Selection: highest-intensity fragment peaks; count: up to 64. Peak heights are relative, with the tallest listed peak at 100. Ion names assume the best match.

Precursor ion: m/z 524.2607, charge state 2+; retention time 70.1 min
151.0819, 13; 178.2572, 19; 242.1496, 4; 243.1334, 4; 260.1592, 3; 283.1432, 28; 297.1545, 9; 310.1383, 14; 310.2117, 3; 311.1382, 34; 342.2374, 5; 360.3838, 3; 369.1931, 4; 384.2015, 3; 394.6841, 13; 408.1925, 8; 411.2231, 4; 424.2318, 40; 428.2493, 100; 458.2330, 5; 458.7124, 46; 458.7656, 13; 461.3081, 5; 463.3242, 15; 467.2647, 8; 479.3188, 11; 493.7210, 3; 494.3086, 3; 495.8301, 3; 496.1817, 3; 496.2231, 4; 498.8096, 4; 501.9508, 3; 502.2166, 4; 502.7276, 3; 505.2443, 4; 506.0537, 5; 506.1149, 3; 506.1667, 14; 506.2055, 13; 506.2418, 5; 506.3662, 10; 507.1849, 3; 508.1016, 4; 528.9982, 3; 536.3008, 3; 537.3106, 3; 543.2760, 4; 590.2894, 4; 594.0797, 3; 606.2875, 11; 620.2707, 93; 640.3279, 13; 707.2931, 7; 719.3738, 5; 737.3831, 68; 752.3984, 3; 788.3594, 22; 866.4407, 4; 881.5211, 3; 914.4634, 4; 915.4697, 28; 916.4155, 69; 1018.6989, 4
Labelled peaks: 428.25 y4; 620.27 b5; 916.42 b8; 737.38 y7; 311.14 b2; 283.14 a2; 788.36 b7; 310.14 PPD internal; 640.33 y6; 606.29 PPDPAQ internal; 297.15 PAQ internal; 408.19 b3; 719.37 y7-H2O; 543.28 y5; 243.13 y2-NH3; 242.15 y2-H2O; 411.22 y4-NH3; 505.24 b4; 260.16 y2
Putative peptide: FYPPDPAQL
Confidence: 0.99
Chemical formula: C51H70N10O14; Matched intensity: 58%; Neutral mass: 1046.507 Da

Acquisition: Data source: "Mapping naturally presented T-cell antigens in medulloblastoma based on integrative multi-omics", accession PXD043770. This one is from Homo sapiens. Immunopeptidomics atlas of medulloblastoma: HLA class I and class II peptides were immunoprecipitated from tumors of patients and sequenced by LC-MS/MS to find tumor-associated antigens, compared against a benign immunopeptidome database and integrated with transcriptomic and epigenetic data. Each tumor gives HLA class I and, for some, class II eluates, often with repeated injections. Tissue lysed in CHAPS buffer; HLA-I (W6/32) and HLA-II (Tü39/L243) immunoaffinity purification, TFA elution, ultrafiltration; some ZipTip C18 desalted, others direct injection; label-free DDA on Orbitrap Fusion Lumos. No enzymatic digestion preceded the measurement of these peptides. Measured on Orbitrap Fusion Lumos (CID).